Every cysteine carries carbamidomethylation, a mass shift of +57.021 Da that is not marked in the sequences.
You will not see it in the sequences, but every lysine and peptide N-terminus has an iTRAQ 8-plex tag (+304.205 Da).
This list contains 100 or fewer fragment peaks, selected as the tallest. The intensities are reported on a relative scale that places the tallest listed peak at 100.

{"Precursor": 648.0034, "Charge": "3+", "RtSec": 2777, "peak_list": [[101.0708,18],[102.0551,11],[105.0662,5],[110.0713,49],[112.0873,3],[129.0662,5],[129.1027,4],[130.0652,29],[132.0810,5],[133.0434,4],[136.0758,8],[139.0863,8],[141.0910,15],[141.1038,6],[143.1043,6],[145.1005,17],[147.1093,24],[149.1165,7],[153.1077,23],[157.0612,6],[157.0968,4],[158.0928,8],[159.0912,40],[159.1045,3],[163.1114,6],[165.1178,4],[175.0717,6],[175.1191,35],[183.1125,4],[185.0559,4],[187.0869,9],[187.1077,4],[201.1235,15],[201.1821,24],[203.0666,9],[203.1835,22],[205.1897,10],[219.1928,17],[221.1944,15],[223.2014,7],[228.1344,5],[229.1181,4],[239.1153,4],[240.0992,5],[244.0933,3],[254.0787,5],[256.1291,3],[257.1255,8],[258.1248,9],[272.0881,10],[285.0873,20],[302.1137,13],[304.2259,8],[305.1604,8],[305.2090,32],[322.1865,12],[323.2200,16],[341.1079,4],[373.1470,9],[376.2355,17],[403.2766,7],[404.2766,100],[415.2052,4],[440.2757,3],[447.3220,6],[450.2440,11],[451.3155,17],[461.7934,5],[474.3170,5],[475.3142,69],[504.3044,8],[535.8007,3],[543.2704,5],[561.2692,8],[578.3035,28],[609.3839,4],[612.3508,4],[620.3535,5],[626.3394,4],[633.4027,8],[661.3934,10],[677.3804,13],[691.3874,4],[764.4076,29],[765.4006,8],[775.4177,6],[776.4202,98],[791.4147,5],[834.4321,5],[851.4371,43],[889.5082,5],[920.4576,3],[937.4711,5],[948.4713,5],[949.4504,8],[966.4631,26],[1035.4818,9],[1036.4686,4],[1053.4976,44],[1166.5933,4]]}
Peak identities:
- y1, 175.1191
- y2, 322.1865
- y3, 450.2440
- y4, 578.3035
- y5, 677.3804
- y6, 764.4076
- y7, 851.4371
- y8, 966.4631
- y9, 1053.4976
- y10, 1166.5933
- b1, 404.2766
- b2, 475.3142
- b3, 661.3934
- b4, 776.4202
- b5, 889.5082
- y1-17, 158.0928
- y2-17, 305.1604
- y4-17, 561.2692
- y8-18, 948.4713
- y8-17, 949.4504
- y9-18, 1035.4818
- y9-17, 1036.4686
- a2, 447.3220
- a3, 633.4027
- SS-18 internal, 157.0612
- SS internal, 175.0717
- IS-18 internal, 183.1125
- SD-18 internal, 185.0559
- SV internal, 187.1077
- IS internal, 201.1235
- SD internal, 203.0666
- VQ internal, 228.1344
- DI internal, 229.1181
- QQ internal, 257.1255
- AW internal, 258.1248
- WD internal, 302.1137
- immonium Q, 101.0708
- immonium R-17, 112.0873
- immonium W, 159.0912
Candidate peptides:
- VAWDISDSSVQQFR - confident
PTMs: only the fixed ones
Elemental formula: C79[13C]7H132N23[15N]O27
Theoretical neutral mass: 1940.9899 Da
Matched intensity: 55%
Bond coverage: 13 of 13
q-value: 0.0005
Species: Capra hircus
Observed mass: 1940.988 Da

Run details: The biological source of the sample is Capra hircus. Conditions of this sample: strain: Anhui white goat; material: ovary; itraq mix: prepubertal and pubertal ovaries. Protease for the digest: trypsin. The mass spectrometer used for acquisition was Q Exactive HF.